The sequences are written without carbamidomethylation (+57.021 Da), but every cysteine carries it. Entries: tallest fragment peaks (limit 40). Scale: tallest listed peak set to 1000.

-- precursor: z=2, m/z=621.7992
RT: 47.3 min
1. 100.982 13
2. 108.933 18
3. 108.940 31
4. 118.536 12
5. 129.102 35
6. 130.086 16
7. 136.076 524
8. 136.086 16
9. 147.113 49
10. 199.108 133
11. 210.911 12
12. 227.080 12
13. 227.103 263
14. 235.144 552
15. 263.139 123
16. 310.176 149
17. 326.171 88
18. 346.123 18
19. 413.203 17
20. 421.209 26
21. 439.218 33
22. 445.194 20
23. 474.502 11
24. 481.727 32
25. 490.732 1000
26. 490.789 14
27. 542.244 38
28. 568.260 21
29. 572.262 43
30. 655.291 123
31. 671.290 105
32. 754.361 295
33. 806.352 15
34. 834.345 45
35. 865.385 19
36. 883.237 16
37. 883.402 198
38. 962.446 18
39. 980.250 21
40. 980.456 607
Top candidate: VYPEVSEEYK
Match probability: 99%
Modified residues: none | Formula: C57H83N11O20 | Precursor error: +1.8 ppm | Share of listed intensity explained: 95% | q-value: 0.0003 | Neutral mass: 1241.584 Da
Peak labels: {"147.113": "y1+", "310.176": "y2+", "439.218": "y3+", "568.260": "y4+", "655.291": "y5+", "754.361": "y6+", "883.402": "y7+", "980.456": "y8+", "490.732": "y8++", "572.262": "y9++", "263.139": "b2+", "129.102": "y1-H2O+", "130.086": "y1-NH3+", "421.209": "y3-H2O+", "865.385": "y7-H2O+", "962.446": "y8-H2O+", "481.727": "y8-H2O++", "235.144": "a2+", "199.108": "int(PE-CO)", "227.103": "int(PE)", "326.171": "int(PEV)", "346.123": "int(SEE)", "413.203": "int(PEVS)", "445.194": "int(EVSE)", "542.244": "int(PEVSE)", "671.290": "int(PEVSEE)", "136.076": "immonium Y"}

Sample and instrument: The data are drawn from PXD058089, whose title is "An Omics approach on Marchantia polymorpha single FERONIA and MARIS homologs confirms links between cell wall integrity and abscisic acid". The sample was taken from Marchantia polymorpha. Experimental condition: run type: fraction series; material: thallus with rhizoids; pooled conditions: Tak-1, Tak-2, Mpfer-1, Mpmri-1; extract: strong cation exchange fractionation; fraction: SCX fraction 5. Protease: trypsin. Note that the data were acquired on Q Exactive Plus with HCD fragmentation.